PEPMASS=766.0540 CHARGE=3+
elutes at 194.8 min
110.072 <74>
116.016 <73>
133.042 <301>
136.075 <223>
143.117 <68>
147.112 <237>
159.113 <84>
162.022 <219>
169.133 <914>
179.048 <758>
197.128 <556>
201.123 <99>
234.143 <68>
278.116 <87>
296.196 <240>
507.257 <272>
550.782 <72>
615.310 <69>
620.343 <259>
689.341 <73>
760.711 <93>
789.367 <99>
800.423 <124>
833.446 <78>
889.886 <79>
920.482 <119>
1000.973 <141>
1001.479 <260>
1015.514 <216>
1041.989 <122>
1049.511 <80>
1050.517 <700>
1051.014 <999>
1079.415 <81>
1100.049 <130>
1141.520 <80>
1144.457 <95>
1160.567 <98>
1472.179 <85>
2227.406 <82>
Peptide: PVVSYRETVSEESNVLC[Carbamidomethyl]LSK (99%)
Modifications: carbamidomethylation on C17
Calculated mass: 2295.1417 Da
Precursor error: -0.6 ppm
Cleavages seen: 11 of 19
Organism: Homo sapiens
Order taken from the database: S4-E11, C17-L18
Assignments: y18²⁺ isotope = 1051.014, a2 = 169.133, y18²⁺ = 1050.517, b2 = 197.128, C(cam) immonium = 133.042, y4 = 507.257, y17²⁺ isotope = 1001.479, y5 = 620.343, b3 = 296.196, y1 = 147.112, Y immonium = 136.075, y17²⁺ = 1000.973, y19²⁺ = 1100.049, y18-NH3²⁺ = 1041.989, y8 = 920.482, b14²⁺ = 789.367, internal TV = 201.123, y10-H2O = 1160.567, y9 = 1049.511, y7 = 833.446, b10-H2O²⁺ = 550.782, b11-H2O²⁺ = 615.310, y2 = 234.143

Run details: Source organism: Homo sapiens. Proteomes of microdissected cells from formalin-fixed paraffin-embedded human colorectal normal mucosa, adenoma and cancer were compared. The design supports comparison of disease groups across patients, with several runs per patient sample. Recorded for this sample: material: colorectal tissue, microdissected cells (FFPE); clinical group: normal mucosa. Precursor fragmentation: HCD.